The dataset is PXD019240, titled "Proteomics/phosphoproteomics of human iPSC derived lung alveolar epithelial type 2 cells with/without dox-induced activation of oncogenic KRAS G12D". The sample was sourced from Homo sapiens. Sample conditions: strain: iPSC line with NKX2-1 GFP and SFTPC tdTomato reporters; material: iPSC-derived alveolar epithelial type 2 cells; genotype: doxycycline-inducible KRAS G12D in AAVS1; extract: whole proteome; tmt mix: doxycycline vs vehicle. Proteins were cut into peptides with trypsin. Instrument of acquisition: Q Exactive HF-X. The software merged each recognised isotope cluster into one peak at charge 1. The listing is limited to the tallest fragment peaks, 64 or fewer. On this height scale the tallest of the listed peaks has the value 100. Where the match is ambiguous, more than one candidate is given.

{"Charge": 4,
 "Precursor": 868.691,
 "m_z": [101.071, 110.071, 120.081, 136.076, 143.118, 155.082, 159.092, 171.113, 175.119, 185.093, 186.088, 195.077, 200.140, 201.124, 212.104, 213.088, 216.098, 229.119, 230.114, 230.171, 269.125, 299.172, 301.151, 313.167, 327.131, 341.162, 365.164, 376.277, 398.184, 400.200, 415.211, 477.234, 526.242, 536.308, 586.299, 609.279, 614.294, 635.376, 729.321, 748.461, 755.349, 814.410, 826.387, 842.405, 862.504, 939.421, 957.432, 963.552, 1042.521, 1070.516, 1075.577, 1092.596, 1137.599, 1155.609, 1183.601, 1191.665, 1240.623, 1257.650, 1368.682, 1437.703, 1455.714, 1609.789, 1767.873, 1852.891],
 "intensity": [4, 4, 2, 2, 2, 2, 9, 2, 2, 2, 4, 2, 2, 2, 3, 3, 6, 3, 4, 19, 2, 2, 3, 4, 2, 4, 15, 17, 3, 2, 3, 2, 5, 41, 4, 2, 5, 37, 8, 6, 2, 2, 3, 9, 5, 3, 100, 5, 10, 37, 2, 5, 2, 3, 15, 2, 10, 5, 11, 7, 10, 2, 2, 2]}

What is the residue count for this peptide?
27 residues in total.

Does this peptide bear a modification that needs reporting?
Yes, the following: a TMT 6/10/11-plex tag on the N-terminus, carbamidomethylation on C2, carbamidomethylation on C26 and a TMT 6/10/11-plex tag on K27.

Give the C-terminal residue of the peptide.
Residue: lysine (K).

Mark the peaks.
m/z 376.277: y1
m/z 536.308: y2
m/z 635.376: y3
m/z 748.461: y4
m/z 862.504: y5
m/z 963.552: y6
m/z 1092.596: y7
m/z 1191.665: y8
m/z 477.234: b2
m/z 614.294: b3
m/z 729.321: b4
m/z 365.164: b4²⁺
m/z 842.405: b5
m/z 957.432: b6
m/z 1070.516: b7
m/z 1183.601: b8
m/z 1240.623: b9
m/z 1368.682: b10
m/z 1455.714: b11
m/z 1609.789: b13
m/z 1852.891: b15
m/z 1075.577: y7-NH3
m/z 939.421: b6-H2O
m/z 1437.703: b11-H2O
m/z 586.299: a3
m/z 814.410: a5
m/z 1042.521: a7
m/z 1155.609: a8
m/z 143.118: int LG-CO
m/z 155.082: int PG
m/z 171.113: int LG
m/z 185.093: int SP
m/z 186.088: int GQ
m/z 201.124: int DL-CO
m/z 212.104: int QT-H2O
m/z 216.098: int QS
m/z 229.119: int DL
m/z 230.114: int QT
m/z 299.172: int LGQ
m/z 301.151: int TQA
m/z 341.162: int PGW
m/z 398.184: int PGWG
m/z 526.242: int PGWGQ
m/z 101.071: immonium Q
m/z 110.071: immonium H
m/z 159.092: immonium W
m/z 230.171: intact tag

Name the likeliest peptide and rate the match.
#1 (+229.16)-SC(+57.02)HDLDLLGQSPGWGQTQAVETNIVC(+57.02)K(+229.16) [99%]

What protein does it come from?
SH3 domain-binding protein 4 (SH3BP4, Q9P0V3), residues 296 to 322.

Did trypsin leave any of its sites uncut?
No.